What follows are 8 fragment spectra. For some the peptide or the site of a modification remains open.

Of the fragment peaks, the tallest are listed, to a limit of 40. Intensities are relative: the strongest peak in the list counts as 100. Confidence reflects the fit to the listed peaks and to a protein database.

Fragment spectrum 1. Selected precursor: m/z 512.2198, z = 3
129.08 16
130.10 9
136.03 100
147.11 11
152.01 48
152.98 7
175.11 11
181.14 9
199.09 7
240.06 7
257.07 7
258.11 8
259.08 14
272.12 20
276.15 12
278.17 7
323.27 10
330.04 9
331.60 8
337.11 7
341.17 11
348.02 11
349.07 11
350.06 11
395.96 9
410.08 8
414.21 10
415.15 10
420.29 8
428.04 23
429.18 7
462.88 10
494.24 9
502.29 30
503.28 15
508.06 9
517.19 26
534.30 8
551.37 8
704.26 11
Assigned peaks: 502.29 [y_4], 517.19 [b_10²⁺ or b_11-H3PO4²⁺], 129.08 [y_1-H2O], 259.08 [y_2-NH3], 276.15 [y_2], 349.07 [b_4-H3PO4], 704.26 [y_6], 147.11 [y_1], 181.14 [b_2-H3PO4], 420.29 [b_5-H3PO4], 258.11 [y_2-H2O], 331.60 [b_7-H3PO4²⁺], 534.30 [b_6-H3PO4], 278.17 [b_3-H3PO4]
ID: T[+79.9663]PPAANQASDPEEK 0.80; or TPPAANQAS[+79.9663]DPEEK 0.15
Too few site-determining ions to place the modification firmly.
Protein match: Purkinje cell protein 4-like protein 1 (Pcp4l1, Q6W8Q3) | Neutral mass: 1533.638 Da

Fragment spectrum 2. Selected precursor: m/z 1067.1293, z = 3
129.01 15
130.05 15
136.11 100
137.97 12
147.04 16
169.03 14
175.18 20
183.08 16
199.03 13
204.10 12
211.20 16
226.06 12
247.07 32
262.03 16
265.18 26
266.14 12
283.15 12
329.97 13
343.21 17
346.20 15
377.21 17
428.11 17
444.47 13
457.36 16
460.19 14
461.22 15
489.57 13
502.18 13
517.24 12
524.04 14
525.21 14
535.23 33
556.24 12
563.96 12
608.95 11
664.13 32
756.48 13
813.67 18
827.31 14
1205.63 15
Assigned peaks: none
ID: no confident match
Neutral mass: 3198.366 Da

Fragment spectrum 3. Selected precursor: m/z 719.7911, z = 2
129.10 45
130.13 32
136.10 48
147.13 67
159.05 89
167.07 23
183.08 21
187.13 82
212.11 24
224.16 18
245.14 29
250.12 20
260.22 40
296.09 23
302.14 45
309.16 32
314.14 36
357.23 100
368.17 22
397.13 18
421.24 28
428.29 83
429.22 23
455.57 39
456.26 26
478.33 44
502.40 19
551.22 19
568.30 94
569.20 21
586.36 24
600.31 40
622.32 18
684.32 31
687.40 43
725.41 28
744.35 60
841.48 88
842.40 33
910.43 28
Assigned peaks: 357.23 [y_3], 159.05 [a_2], 841.48 [y_9], 428.29 [y_4], 187.13 [b_2], 147.13 [y_1], 744.35 [y_8], 129.10 [y_1-H2O], 302.14 [b_3], 687.40 [y_7], 260.22 [y_2], 600.31 [y_6], 842.40 [y_9 iso1], 421.24 [y_9²⁺], 910.43 [y_10-H3PO4], 429.22 [y_4 iso1]
ID: DADES[+79.9663]PGSGDAPLK 0.99
Elemental formula: C55H88N15O28P | Precursor mass error: +1.1 ppm | Explained intensity: 56% | Bonds covered: 10 of 13 | Protein match: Calmegin (Clgn, P52194) | Neutral mass: 1437.568 Da

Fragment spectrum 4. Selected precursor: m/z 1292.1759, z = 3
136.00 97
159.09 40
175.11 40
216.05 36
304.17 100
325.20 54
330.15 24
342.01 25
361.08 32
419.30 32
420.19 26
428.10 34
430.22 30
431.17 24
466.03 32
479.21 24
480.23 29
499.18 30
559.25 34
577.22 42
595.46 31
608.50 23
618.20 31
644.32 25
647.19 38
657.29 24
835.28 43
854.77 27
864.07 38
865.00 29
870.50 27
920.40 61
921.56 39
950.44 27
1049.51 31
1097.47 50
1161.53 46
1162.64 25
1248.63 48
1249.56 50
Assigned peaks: none
ID: unknown
Neutral mass: 3873.506 Da

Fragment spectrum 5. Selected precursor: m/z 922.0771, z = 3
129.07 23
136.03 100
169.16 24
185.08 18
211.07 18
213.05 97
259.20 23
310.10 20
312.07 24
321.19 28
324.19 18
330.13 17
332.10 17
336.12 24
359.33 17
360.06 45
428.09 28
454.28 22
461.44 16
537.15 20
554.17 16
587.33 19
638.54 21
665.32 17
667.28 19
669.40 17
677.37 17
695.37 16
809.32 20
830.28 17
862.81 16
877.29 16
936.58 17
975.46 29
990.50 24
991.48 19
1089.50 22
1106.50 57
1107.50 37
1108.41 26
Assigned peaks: none
ID: no confident match
Neutral mass: 2763.209 Da

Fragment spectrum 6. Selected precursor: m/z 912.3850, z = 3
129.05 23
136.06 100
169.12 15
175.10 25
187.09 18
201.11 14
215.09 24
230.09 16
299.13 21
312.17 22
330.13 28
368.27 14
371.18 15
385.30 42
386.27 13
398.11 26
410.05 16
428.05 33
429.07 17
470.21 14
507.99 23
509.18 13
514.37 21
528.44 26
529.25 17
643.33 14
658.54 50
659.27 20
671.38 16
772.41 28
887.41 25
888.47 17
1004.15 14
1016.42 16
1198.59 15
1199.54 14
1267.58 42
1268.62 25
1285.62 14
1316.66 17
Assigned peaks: none
ID: unassigned
Neutral mass: 2734.133 Da

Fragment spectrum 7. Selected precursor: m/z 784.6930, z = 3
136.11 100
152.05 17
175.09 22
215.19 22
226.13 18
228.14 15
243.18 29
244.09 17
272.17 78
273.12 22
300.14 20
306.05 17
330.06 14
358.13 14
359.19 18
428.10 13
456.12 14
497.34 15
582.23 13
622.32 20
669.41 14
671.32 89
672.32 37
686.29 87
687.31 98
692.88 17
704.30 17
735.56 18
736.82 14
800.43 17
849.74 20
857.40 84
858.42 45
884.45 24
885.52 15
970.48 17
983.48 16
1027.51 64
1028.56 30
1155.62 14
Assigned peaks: 686.29 [b_12²⁺], 272.17 [y_2], 243.18 [b_2], 884.45 [y_8-H3PO4], 175.09 [y_1], 215.19 [a_2], 849.74 [y_14²⁺ or y_15-H3PO4²⁺], 704.30 [y_18³⁺], 983.48 [y_9-H3PO4], 885.52 [y_8-H3PO4 iso1], 736.82 [y_13-H3PO4²⁺], 330.06 [a_3 or y_6-H3PO4²⁺], 456.12 [y_4-H3PO4], 358.13 [b_3], 669.41 [y_5]
ID: IEDQAPQHSQHVLLSDDS[+79.9663]PR 0.65; or IEDQAPQHSQHVLLS[+79.9663]DDSPR 0.35
Too few site-determining ions to place the modification firmly.
Protein match: Protein DOP1A (Dop1a, Q8BL99) | Neutral mass: 2351.057 Da

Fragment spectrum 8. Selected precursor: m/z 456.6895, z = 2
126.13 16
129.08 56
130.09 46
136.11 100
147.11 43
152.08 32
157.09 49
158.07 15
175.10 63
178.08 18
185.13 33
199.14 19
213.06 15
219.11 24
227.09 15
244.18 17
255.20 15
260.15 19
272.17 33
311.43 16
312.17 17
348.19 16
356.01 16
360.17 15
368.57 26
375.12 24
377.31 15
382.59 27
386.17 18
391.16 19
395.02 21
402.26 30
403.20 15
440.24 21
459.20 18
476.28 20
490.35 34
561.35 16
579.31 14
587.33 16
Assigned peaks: none
ID: none found
Neutral mass: 911.364 Da

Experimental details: Material from Mus musculus was analysed. Measurements were performed with Orbitrap Fusion Lumos as the instrument. Fragment masses are of low resolution, good to about 0.5 m/z.